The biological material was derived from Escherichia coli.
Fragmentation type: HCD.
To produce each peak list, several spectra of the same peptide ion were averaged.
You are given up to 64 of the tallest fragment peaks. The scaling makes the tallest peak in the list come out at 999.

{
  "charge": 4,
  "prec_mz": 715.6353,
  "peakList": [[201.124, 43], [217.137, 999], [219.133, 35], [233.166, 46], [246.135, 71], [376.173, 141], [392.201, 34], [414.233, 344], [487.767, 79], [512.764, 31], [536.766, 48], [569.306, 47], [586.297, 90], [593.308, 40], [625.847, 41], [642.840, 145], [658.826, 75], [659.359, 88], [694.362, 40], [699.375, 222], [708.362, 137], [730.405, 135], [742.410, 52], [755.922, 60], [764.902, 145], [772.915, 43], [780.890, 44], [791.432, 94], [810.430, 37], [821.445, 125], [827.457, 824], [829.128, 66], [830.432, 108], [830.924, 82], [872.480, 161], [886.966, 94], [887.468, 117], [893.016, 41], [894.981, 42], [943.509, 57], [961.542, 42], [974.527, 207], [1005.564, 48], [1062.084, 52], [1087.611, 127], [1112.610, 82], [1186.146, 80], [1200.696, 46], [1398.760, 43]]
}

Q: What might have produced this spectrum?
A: MIMLFTNSHTIRDVILFPAMRPQK
How sure: high, 99%
Could also be: none in contention

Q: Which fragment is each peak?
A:
mz,ion
217.137,a2
376.173,b3
392.201,int MLF
414.233,y7 2+
487.767,y8 2+
730.405,y6
780.890,b13 2+
810.430,y7-NH3
827.457,y7
872.480,y22 3+
886.966,b15 2+
887.468,b15 2+ M+1
893.016,y15 2+
943.509,b16 2+
961.542,y16 2+
974.527,y8
1062.084,y18 2+
1087.611,y9
1112.610,y19 2+
1186.146,y20 2+
1200.696,y10

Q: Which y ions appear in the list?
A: y6, y7, y8, y9, y10, y15, y16, y18, y19, y20 and y22.

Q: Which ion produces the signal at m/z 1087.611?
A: Peak m/z 1087.611 -> y9: the last 9 residues (LFPAMRPQK), charge 1+.